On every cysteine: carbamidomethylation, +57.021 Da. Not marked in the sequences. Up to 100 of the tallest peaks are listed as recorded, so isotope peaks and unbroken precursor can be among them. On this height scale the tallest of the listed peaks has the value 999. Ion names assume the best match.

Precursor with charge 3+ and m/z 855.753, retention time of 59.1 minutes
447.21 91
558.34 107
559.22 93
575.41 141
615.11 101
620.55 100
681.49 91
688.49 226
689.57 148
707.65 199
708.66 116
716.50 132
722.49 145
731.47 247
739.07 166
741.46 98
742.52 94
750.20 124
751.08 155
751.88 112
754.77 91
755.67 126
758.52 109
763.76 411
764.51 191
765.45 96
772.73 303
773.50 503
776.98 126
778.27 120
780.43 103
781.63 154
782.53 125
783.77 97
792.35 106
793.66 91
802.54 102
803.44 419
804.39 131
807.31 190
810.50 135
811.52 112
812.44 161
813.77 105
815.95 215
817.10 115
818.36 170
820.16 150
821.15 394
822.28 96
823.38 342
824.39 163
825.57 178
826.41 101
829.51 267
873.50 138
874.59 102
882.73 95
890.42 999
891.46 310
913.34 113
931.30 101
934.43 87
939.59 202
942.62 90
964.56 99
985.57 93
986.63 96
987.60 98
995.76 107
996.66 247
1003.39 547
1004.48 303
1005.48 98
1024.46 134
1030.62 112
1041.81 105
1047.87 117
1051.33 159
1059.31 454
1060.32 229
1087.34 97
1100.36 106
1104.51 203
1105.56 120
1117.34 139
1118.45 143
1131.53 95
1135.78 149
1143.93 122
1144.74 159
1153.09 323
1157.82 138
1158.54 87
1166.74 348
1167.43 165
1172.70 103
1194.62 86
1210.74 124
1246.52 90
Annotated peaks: {"447.21": "y(4)", "575.41": "y(5)", "688.49": "y(6)", "731.47": "b(12)²⁺", "803.44": "y(7)", "804.39": "y(7) 13C", "890.42": "y(8)", "891.46": "y(8) 13C", "939.59": "b(16)²⁺", "1003.39": "y(9)", "1104.51": "y(10)", "1105.56": "y(10) 13C", "1117.34": "b(19)²⁺ or b(9)", "1153.09": "y(20)²⁺", "1166.74": "b(20)²⁺", "1246.52": "b(10)"}
Leading candidate: IFSDEQHFIENTTLSDIQNVSK
P(correct): 99%
Close rivals: nothing close
Share of listed intensity explained: 27%; Backbone bonds with an ion: 10 of 21; Protein: SAM domain-containing protein (TCDM_00291, V5C230); Protein positions: 1250-1271; Measured neutral mass: 2564.237 Da; Order not shown by the fragments: I1-F2, S3-E10, N11-T12, N19-V20, S21-K22

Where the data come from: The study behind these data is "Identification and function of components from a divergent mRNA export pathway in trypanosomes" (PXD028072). Sampled organism(s): Trypanosoma cruzi Dm28c. Recorded for this sample: strain: Dm28c; genotype: wild type. Enzyme: trypsin. Data were collected on LTQ Orbitrap XL ETD. The fragment scans are low resolution (about ±0.5 m/z).